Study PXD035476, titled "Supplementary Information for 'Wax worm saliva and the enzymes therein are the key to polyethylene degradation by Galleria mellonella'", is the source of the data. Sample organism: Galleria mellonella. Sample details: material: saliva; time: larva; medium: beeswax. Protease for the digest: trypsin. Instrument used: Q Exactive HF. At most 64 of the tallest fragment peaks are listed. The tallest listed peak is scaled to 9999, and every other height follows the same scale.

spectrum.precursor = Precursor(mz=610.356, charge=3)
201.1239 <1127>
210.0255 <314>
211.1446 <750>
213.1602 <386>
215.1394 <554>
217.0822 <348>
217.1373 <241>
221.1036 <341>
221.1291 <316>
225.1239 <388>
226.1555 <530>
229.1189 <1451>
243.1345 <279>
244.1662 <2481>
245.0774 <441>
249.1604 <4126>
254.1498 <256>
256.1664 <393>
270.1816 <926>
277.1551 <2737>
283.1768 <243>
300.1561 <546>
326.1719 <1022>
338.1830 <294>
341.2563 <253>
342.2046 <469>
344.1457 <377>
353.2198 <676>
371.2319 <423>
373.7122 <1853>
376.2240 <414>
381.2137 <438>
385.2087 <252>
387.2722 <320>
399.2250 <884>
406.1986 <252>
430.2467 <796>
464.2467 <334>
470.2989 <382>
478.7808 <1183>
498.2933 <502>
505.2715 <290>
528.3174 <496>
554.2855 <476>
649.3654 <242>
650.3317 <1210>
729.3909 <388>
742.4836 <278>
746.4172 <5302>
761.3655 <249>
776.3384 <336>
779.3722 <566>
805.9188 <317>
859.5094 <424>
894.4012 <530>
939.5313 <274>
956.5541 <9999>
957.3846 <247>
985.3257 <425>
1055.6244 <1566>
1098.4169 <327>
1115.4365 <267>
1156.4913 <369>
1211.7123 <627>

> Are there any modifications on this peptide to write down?
Yes, modified as follows: carbamidomethylation on K12.

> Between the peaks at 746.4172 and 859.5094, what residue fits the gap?
Between the peaks lies a gap of 113.0922, matching leucine or isoleucine (L/I), for which the residue mass is 113.0841.

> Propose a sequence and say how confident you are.
#1 YLVELGVVPIPK[+57.0215]STTR: strong, 90%

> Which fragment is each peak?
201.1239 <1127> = internal-VE-28
210.0255 <314> = ?
211.1446 <750> = internal-PI
213.1602 <386> = internal-LV
215.1394 <554> = internal-EL-28
217.0822 <348> = ?
217.1373 <241> = ?
221.1036 <341> = ?
221.1291 <316> = ?
225.1239 <388> = internal-EL-18
226.1555 <530> = ?
229.1189 <1451> = internal-VE
243.1345 <279> = internal-EL
244.1662 <2481> = ?
245.0774 <441> = ?
249.1604 <4126> = a(2)
254.1498 <256> = ?
256.1664 <393> = internal-GVV
270.1816 <926> = internal-LGV
277.1551 <2737> = b(2)
283.1768 <243> = internal-PK[+57.0215]
300.1561 <546> = internal-ELG
326.1719 <1022> = ?
338.1830 <294> = ?
341.2563 <253> = ?
342.2046 <469> = internal-LVE
344.1457 <377> = ?
353.2198 <676> = internal-GVVP
371.2319 <423> = ?
373.7122 <1853> = y(6)^2
376.2240 <414> = b(3)
381.2137 <438> = ?
385.2087 <252> = ?
387.2722 <320> = ?
399.2250 <884> = internal-VELG
406.1986 <252> = ?
430.2467 <796> = ?
464.2467 <334> = y(4)
470.2989 <382> = ?
478.7808 <1183> = y(8)^2
498.2933 <502> = ?
505.2715 <290> = b(4)
528.3174 <496> = y(9)^2
554.2855 <476> = ?
649.3654 <242> = y(5)
650.3317 <1210> = ?
729.3909 <388> = y(6)-17
742.4836 <278> = ?
746.4172 <5302> = y(6)
761.3655 <249> = ?
776.3384 <336> = ?
779.3722 <566> = ?
805.9188 <317> = ?
859.5094 <424> = y(7)
894.4012 <530> = ?
939.5313 <274> = y(8)-17
956.5541 <9999> = y(8)
957.3846 <247> = ?
985.3257 <425> = ?
1055.6244 <1566> = y(9)
1098.4169 <327> = ?
1115.4365 <267> = ?
1156.4913 <369> = ?
1211.7123 <627> = y(11)